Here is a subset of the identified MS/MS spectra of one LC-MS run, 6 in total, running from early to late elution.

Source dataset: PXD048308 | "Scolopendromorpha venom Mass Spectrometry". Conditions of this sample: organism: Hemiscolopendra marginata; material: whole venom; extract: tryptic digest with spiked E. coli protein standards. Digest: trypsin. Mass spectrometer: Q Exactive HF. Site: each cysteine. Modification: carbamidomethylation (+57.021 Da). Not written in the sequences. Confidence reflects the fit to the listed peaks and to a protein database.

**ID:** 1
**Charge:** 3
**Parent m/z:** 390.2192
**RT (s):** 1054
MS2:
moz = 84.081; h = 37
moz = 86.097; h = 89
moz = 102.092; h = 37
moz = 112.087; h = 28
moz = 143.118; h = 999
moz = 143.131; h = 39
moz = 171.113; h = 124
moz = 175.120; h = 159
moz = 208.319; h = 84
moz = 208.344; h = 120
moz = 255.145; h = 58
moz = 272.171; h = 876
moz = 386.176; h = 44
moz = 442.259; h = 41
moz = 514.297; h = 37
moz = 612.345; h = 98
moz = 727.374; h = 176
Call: AVDNRVIEPR
Certainty: 0.99
Formula: C49H85N17O16; Monoisotopic mass: 1167.6360 Da; Error: -0.2 ppm; Explained intensity: 81%; Protein: Venom protein (A0A646QJ12)
Ions assigned: 175.120 y1; 272.171 y2; 514.297 y4; 442.259 y7^2; 171.113 b2; 255.145 y2-17; 143.118 a2; 386.176 internal DNR; 86.097 imm L/I; 112.087 imm R-17

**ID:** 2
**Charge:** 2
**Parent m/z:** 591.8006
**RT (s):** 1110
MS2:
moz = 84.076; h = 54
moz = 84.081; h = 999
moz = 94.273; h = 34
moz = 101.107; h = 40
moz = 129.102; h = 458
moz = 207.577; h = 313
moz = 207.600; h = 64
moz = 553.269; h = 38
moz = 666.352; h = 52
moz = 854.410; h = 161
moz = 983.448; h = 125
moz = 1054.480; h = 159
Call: KAEGMLYTNR
Certainty: 0.99
Formula: C50H83N15O16S; Monoisotopic mass: 1181.5863 Da; Error: +0.3 ppm; Explained intensity: 63%; Protein: SLPTX10 (A0A646QF41)
Ions assigned: 553.269 y4; 666.352 y5; 854.410 y7; 983.448 y8; 1054.480 y9; 101.107 a1; 84.081 imm K-17

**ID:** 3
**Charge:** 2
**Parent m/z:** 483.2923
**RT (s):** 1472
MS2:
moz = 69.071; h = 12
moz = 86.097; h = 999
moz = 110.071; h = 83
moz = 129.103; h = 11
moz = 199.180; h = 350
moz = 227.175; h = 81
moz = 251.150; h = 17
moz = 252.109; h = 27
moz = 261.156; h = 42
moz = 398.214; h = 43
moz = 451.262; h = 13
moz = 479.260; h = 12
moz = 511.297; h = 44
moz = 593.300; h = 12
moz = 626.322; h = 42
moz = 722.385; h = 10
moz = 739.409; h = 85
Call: LILDLHNK
Certainty: 0.99
Formula: C44H76N12O12; Monoisotopic mass: 964.5706 Da; Error: -0.5 ppm; Explained intensity: 98%
Ions assigned: 261.156 y2; 398.214 y3; 511.297 y4; 626.322 y5; 739.409 y6; 227.175 b2; 129.103 y1-18; 722.385 y6-17; 199.180 a2; 251.150 internal LH; 252.109 internal HN; 479.260 internal LDLH; 86.097 imm L/I; 110.071 imm H

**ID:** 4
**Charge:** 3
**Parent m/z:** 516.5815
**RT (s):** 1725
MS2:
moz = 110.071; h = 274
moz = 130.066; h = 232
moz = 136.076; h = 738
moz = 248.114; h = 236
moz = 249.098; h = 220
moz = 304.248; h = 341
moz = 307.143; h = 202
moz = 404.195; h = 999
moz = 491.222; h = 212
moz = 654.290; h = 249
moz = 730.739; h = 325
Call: QHWETVLYSPCK
Certainty: 0.90
Formula: C70H102N18O20S; Monoisotopic mass: 1546.7238 Da; Error: -0.8 ppm; Explained intensity: 78%; Protein: SLPTX11 (A0A646QDL6)
Ions assigned: 307.143 y2; 404.195 y3; 491.222 y4; 654.290 y5; 248.114 b2-18; 249.098 b2-17; 110.071 imm H; 136.076 imm Y

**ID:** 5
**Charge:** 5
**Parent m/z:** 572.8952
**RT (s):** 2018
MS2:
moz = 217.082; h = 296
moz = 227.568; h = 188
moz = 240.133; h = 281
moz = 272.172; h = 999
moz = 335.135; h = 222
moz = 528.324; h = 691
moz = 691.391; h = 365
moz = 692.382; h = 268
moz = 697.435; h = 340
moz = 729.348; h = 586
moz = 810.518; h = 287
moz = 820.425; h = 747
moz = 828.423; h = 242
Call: DTLRDQVDTEKFTSYLKEYGAKPR
Certainty: 0.90
Formula: C126H198N34O42; Monoisotopic mass: 2859.4403 Da; Error: -0.2 ppm; Explained intensity: 71%; Protein: Venom protein (A0A646QEX9)
Ions assigned: 272.172 y2; 528.324 y5; 691.391 y6; 820.425 y7; 217.082 b2; 729.348 b6; 828.423 b7

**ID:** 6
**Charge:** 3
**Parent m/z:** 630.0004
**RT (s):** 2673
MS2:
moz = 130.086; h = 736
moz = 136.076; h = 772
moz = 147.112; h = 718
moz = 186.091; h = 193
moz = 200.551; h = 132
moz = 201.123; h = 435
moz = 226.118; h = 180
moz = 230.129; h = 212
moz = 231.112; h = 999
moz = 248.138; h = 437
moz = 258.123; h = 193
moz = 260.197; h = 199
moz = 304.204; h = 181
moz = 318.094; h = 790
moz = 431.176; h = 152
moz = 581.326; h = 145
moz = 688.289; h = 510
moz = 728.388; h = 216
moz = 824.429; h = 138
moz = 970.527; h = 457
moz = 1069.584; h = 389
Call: QFLSDDIVNKFTGYLK
Certainty: 0.90
Formula: C88H134N20O26; Monoisotopic mass: 1886.9778 Da; Error: +0.8 ppm; Explained intensity: 65%; Protein: Venom protein (A0A646QCB8)
Ions assigned: 147.112 y1; 260.197 y2; 581.326 y5; 728.388 y6; 970.527 y8; 1069.584 y9; 130.086 y1-17; 258.123 b2-18; 688.289 b6-18; 248.138 a2; 201.123 internal LS; 431.176 internal LSDD; 136.076 imm Y